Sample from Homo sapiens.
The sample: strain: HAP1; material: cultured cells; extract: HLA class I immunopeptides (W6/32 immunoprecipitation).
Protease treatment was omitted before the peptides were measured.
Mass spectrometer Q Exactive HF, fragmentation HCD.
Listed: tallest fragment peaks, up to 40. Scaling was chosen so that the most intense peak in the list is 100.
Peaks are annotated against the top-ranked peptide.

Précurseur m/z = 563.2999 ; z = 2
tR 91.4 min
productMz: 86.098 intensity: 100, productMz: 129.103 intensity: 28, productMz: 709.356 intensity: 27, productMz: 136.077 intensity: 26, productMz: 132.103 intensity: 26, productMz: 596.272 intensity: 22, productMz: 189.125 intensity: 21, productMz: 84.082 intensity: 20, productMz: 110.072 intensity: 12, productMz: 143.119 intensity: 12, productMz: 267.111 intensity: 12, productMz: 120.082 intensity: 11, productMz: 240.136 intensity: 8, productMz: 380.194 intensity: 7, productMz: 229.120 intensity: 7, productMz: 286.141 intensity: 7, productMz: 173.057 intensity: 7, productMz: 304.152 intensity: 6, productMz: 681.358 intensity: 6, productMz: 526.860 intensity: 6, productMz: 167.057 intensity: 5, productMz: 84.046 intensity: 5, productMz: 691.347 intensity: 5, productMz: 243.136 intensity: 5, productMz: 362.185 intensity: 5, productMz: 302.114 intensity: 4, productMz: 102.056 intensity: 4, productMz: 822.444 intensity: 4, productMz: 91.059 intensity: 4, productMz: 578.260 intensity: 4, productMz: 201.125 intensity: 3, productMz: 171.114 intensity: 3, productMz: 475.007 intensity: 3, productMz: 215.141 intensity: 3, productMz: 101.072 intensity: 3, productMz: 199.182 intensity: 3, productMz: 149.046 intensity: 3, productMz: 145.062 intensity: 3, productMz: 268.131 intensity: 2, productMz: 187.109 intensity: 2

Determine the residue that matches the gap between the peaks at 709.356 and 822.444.
The residue matching the gap of 113.088 is leucine or isoleucine (L/I), residue mass 113.084.

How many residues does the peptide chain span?
A total of 10 residues.

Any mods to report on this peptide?
No, there is none to report.

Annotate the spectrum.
{"L/I immonium": 86.098, "b6": 709.356, "y1": 132.103, "b5": 596.272, "y2": 189.125, "H immonium": 110.072, "b2": 267.111, "b3": 380.194, "internal-ID": 229.120, "y3-18": 286.141, "internal-DG": 173.057, "y3": 304.152, "a6": 681.358, "E-18 immonium": 84.046, "b6-18": 691.347, "internal-EI": 243.136, "b3-18": 362.185, "E immonium": 102.056, "b7": 822.444, "b5-18": 578.260, "internal-IS": 201.125, "y2-18": 171.114, "internal-EI-28": 215.141, "internal-DG-28": 145.062}

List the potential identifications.
HEISEIIDGL
Certainty: very high
Alternatives: none

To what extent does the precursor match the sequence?
From the calculated m/z, 563.2930, an error of +12.3 ppm follows.

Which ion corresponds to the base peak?
m/z 86.098, ion L/I immonium, the immonium ion of leucine or isoleucine.

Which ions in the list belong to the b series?
b2, b3, b5, b6 and b7.